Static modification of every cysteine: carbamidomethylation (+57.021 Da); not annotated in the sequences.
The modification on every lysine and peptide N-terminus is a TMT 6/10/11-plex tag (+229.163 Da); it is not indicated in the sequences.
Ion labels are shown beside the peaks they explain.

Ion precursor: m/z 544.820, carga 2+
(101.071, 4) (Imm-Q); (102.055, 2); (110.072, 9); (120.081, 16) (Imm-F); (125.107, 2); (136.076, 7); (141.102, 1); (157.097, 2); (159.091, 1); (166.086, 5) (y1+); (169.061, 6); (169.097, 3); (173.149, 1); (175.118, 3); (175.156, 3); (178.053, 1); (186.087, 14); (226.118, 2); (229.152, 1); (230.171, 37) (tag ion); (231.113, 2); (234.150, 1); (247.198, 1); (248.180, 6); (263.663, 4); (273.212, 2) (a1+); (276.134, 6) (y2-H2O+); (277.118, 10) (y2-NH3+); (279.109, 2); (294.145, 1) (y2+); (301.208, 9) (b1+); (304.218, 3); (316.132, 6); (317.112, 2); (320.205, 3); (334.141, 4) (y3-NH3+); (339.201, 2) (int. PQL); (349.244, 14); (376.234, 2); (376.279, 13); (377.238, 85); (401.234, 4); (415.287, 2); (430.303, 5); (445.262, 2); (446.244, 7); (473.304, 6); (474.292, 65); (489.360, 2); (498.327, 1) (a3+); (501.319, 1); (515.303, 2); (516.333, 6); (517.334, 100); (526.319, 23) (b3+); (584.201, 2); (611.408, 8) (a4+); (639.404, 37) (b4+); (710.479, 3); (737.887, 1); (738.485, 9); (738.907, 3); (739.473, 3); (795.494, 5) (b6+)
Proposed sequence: APQLVGQF
Chance of being right: 0.99
Competing matches: -
Modifications: only the fixed ones; Calculated monoisotopic mass: 1087.6229 Da; Intensity explained: 29%; From protein: Programmed cell death protein 4 (Pdcd4, Q9JID1); Location: 257-264; Species: Rattus norvegicus; Cleavage: one end was not made by the enzyme; Order not fixed by the main ion series: P2-Q3, V5-G6

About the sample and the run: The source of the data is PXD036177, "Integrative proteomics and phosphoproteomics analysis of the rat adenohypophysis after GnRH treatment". The sample was prepared from Rattus norvegicus. Protein digestion was performed with trypsin. Peptides were fragmented with HCD and the spectra were recorded on Q Exactive HF.